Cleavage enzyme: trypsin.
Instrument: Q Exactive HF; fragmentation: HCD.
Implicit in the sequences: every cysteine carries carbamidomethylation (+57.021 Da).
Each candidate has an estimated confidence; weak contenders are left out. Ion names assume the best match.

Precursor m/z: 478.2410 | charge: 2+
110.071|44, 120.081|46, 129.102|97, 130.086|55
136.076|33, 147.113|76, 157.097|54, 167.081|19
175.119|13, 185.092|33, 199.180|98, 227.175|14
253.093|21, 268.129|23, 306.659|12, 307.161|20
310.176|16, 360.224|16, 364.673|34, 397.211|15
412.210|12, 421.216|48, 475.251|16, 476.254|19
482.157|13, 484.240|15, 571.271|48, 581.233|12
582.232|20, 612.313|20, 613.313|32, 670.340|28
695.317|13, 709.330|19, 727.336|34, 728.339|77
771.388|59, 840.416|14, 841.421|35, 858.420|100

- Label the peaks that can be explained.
  m/z 129.102: y1-H2O+
m/z 130.086: y1-NH3+
m/z 136.076: Y immonium
m/z 147.113: y1+
m/z 157.097: a2+
m/z 167.081: b2-H2O+
m/z 185.092: b2+
m/z 268.129: b3-H2O+
m/z 310.176: y2+
m/z 397.211: y3+
m/z 484.240: y4+
m/z 571.271: y5+
m/z 670.340: y6+
m/z 771.388: y7+
m/z 840.416: y8-H2O+
m/z 858.420: y8+

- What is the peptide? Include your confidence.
  1. PSTVSSSYK (confidence 99%)

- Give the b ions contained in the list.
  b2.

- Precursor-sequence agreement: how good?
  The computed m/z is 478.2402; the error is therefore +1.7 ppm.

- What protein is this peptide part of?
  Neurofilament medium polypeptide (NEFM, P07197), residues 45 to 53.